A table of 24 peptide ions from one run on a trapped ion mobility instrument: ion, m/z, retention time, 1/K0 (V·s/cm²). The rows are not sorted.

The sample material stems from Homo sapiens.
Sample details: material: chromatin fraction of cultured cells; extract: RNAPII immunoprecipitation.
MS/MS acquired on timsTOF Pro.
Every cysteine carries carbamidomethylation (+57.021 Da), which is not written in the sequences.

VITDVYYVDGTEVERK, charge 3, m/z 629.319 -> 1/K0 0.891, RT 21.9 min
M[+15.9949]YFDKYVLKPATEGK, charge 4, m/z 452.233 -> 1/K0 0.781, RT 20.2 min
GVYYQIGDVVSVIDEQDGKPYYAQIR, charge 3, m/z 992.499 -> 1/K0 1.022, RT 38.2 min
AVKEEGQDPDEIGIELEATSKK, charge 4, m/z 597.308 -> 1/K0 0.864, RT 21.6 min
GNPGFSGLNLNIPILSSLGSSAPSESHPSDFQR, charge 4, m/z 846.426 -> 1/K0 1.029, RT 42.6 min
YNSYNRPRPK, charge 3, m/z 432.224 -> 1/K0 0.672, RT 5.5 min
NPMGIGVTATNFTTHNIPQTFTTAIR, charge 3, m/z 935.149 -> 1/K0 1.080, RT 34.4 min
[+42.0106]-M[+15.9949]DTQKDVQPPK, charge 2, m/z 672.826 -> 1/K0 0.942, RT 10.3 min
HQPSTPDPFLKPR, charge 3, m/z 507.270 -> 1/K0 0.818, RT 15.4 min
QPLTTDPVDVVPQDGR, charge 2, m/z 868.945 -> 1/K0 1.036, RT 24.5 min
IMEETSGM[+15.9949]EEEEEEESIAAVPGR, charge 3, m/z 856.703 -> 1/K0 1.076, RT 23.9 min
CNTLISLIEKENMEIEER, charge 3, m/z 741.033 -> 1/K0 0.875, RT 37.3 min
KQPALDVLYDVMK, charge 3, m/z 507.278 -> 1/K0 0.795, RT 33.4 min
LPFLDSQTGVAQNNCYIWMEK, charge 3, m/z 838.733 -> 1/K0 0.945, RT 38.7 min
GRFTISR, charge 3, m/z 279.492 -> 1/K0 0.656, RT 11.1 min
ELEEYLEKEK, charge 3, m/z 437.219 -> 1/K0 0.726, RT 17.7 min
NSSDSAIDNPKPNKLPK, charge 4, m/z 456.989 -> 1/K0 0.768, RT 10.5 min
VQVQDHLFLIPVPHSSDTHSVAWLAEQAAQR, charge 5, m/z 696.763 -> 1/K0 0.955, RT 35.4 min
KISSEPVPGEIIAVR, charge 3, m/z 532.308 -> 1/K0 0.843, RT 23.7 min
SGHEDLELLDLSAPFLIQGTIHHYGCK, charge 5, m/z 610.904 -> 1/K0 0.865, RT 39.4 min
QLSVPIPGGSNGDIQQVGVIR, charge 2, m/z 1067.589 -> 1/K0 1.175, RT 32.4 min
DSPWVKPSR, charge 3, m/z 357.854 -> 1/K0 0.723, RT 12.9 min
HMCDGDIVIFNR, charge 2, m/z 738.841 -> 1/K0 0.978, RT 24.3 min
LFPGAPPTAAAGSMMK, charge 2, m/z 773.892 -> 1/K0 1.015, RT 27.6 min